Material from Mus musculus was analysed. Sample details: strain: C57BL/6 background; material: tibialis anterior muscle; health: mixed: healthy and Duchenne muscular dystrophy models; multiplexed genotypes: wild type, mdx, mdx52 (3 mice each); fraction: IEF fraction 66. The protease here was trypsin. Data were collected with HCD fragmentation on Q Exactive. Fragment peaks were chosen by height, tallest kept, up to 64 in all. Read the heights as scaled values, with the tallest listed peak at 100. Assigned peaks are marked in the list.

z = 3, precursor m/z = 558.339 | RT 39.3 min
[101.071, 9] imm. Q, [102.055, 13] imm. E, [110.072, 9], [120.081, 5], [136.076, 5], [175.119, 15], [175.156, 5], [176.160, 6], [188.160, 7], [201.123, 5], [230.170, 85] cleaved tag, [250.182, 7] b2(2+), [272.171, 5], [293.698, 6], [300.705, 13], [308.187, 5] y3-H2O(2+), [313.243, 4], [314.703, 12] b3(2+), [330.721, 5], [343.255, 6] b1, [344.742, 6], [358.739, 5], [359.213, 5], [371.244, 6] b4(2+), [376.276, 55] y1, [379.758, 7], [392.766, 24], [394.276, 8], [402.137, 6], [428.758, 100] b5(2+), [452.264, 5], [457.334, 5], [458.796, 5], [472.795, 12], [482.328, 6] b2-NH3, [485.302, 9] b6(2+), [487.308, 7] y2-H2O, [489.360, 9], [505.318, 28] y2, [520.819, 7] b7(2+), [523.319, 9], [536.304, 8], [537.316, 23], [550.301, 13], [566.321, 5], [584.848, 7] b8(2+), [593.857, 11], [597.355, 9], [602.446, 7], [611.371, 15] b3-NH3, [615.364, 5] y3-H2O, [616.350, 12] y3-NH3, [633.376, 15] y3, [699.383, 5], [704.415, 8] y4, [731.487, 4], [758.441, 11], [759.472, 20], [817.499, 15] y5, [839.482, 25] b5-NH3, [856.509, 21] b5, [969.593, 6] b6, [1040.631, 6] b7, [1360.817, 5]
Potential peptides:
1. (+229.16)-LRELDLAQEK(+229.16) - 99%
Mods: a TMT 6/10/11-plex tag on the N-terminus and a TMT 6/10/11-plex tag on K10
Theoretical neutral mass: 1671.9925 Da
Explained intensity: 61%
Backbone bonds with an ion: 9 of 9
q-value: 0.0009
Protein match: Phosphatidylinositol-4-phosphate 3-kinase catalytic subunit type 2 beta (Pik3c2b, E9QAN8)
Protein positions: 1610-1619
Observed mass: 1671.995 Da